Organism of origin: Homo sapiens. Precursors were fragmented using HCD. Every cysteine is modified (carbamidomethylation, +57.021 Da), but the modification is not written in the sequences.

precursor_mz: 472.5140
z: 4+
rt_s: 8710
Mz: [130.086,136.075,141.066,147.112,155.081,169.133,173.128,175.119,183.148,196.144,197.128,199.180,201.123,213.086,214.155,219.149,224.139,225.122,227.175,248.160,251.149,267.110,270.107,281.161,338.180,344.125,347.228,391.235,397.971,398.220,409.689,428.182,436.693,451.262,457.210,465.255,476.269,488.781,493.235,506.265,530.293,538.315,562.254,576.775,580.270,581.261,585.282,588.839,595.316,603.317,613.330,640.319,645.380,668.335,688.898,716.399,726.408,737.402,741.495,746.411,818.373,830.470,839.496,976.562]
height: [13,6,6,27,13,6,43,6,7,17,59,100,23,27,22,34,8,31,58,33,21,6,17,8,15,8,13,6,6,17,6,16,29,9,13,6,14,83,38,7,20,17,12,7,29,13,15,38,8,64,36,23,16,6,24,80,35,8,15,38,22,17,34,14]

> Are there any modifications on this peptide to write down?
No modification to report.

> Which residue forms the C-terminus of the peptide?
Lysine, written K.

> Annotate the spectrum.
int(LI-CO)	199.180
y8++	488.781
int(LI)	227.175
int(SL-CO)	173.128
y13++	746.411
b5-H2O	493.235
y10++	588.839
y5	613.330
y6	726.408
y7	839.496
y2	248.160
b2-NH3	225.122
b6-H2O	580.270
int(PD)	213.086
y1	147.112
y12++	688.898
int(SL)	201.123
a2	214.155
int(HL)	251.149
y14+++	530.293
int(GPD)	270.107
y9++	538.315
y11++	645.380
int(TVH)	338.180
y4	476.269
y8	976.562
int(GP)	155.081
y1-NH3	130.086
y3	347.228
int(LTVH)	451.262
b2-H2O	224.139
y5-H2O	595.316
y13-H2O++	737.402
b3-H2O	281.161
y14++++	397.971
int(HE)	267.110

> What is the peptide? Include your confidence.
QLGPDSLTVHLIHEVTK (firm)